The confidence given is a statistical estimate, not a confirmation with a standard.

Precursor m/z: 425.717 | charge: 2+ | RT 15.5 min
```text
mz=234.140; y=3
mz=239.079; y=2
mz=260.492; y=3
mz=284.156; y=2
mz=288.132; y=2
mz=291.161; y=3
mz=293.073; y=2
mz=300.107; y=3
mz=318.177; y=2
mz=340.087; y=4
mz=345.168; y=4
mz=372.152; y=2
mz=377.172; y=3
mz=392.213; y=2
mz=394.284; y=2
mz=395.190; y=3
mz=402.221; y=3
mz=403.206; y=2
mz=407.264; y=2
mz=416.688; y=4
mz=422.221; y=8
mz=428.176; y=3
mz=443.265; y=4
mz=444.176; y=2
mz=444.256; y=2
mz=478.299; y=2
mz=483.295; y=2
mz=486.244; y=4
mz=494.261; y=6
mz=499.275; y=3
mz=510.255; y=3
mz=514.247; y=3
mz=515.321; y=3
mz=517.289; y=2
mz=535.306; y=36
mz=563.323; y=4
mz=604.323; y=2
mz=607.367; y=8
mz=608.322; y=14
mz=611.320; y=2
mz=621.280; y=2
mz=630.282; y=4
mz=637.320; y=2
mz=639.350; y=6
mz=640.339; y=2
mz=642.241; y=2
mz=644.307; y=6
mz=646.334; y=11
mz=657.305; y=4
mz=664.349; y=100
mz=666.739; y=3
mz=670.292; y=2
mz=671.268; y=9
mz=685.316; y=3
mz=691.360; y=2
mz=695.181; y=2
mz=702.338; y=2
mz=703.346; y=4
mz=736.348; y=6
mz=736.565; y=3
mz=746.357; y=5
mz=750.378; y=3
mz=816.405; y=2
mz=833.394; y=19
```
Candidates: {"WELSTSK": "80%"}
Measured neutral mass: 849.419 Da
Annotation:
```text
mz=234.140; y=3; id=n/a
mz=239.079; y=2; id=n/a
mz=260.492; y=3; id=n/a
mz=284.156; y=2; id=n/a
mz=288.132; y=2; id=a2
mz=291.161; y=3; id=n/a
mz=293.073; y=2; id=n/a
mz=300.107; y=3; id=n/a
mz=318.177; y=2; id=n/a
mz=340.087; y=4; id=n/a
mz=345.168; y=4; id=n/a
mz=372.152; y=2; id=n/a
mz=377.172; y=3; id=n/a
mz=392.213; y=2; id=n/a
mz=394.284; y=2; id=n/a
mz=395.190; y=3; id=n/a
mz=402.221; y=3; id=n/a
mz=403.206; y=2; id=n/a
mz=407.264; y=2; id=n/a
mz=416.688; y=4; id=n/a
mz=422.221; y=8; id=y4
mz=428.176; y=3; id=n/a
mz=443.265; y=4; id=n/a
mz=444.176; y=2; id=n/a
mz=444.256; y=2; id=n/a
mz=478.299; y=2; id=n/a
mz=483.295; y=2; id=n/a
mz=486.244; y=4; id=n/a
mz=494.261; y=6; id=n/a
mz=499.275; y=3; id=n/a
mz=510.255; y=3; id=n/a
mz=514.247; y=3; id=n/a
mz=515.321; y=3; id=n/a
mz=517.289; y=2; id=y5-H2O
mz=535.306; y=36; id=y5
mz=563.323; y=4; id=n/a
mz=604.323; y=2; id=n/a
mz=607.367; y=8; id=n/a
mz=608.322; y=14; id=n/a
mz=611.320; y=2; id=n/a
mz=621.280; y=2; id=n/a
mz=630.282; y=4; id=n/a
mz=637.320; y=2; id=n/a
mz=639.350; y=6; id=n/a
mz=640.339; y=2; id=n/a
mz=642.241; y=2; id=n/a
mz=644.307; y=6; id=n/a
mz=646.334; y=11; id=y6-H2O
mz=657.305; y=4; id=n/a
mz=664.349; y=100; id=y6
mz=666.739; y=3; id=n/a
mz=670.292; y=2; id=n/a
mz=671.268; y=9; id=n/a
mz=685.316; y=3; id=n/a
mz=691.360; y=2; id=n/a
mz=695.181; y=2; id=n/a
mz=702.338; y=2; id=n/a
mz=703.346; y=4; id=n/a
mz=736.348; y=6; id=n/a
mz=736.565; y=3; id=n/a
mz=746.357; y=5; id=n/a
mz=750.378; y=3; id=n/a
mz=816.405; y=2; id=n/a
mz=833.394; y=19; id=n/a
```

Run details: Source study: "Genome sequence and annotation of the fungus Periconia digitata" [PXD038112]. The sample is from Periconia digitata. Sample conditions: strain: Y3 (CNCM I-4278); material: mycelium. The digesting enzyme was trypsin. Instrument = timsTOF Pro.